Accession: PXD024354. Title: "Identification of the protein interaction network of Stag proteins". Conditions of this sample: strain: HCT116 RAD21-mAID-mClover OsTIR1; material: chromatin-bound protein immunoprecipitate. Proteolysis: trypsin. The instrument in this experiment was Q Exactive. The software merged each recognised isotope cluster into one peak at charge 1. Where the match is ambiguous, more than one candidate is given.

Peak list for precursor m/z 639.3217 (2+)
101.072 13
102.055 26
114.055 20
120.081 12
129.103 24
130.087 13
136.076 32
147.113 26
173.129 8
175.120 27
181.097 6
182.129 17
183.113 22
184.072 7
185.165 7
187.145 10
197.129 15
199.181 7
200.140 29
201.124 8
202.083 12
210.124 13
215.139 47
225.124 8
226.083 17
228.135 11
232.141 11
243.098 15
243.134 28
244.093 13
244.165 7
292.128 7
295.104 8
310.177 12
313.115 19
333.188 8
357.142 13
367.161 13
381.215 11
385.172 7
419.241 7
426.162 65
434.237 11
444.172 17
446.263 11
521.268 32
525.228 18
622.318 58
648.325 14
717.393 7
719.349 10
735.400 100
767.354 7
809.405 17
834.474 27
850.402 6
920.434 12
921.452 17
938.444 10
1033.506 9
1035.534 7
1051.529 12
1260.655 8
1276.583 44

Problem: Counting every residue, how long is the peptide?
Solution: It contains 12 residues.

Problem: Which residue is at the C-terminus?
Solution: Arginine, i.e. R.

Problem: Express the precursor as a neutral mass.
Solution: 1276.629 Da, calculated as (m/z − 1.00728) × 2.

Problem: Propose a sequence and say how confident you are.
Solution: (ac)-AENSVLTSTTGR
Match probability: 99%
Close rivals: none

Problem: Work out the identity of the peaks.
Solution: 102.055: immonium E; 114.055: b1; 175.120: y1; 232.141: y2; 243.098: b2; 333.188: y3; 357.142: b3; 426.162: b4-H2O; 434.237: y4; 444.172: b4; 521.268: y5; 525.228: b5-H2O; 622.318: y6; 717.393: y7-H2O; 735.400: y7; 834.474: y8; 1035.534: y10

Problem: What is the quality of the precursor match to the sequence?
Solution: Expected m/z 639.3202; deviation +2.3 ppm.

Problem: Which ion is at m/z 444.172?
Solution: At m/z 444.172 the ion is b4, which denotes the first 4 residues (AENS), charge 1+.

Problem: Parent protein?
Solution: Protein ECT2 (ECT2, Q9H8V3), residues 2 to 13.

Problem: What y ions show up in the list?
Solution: y1, y2, y3, y4, y5, y6, y7, y8 and y10.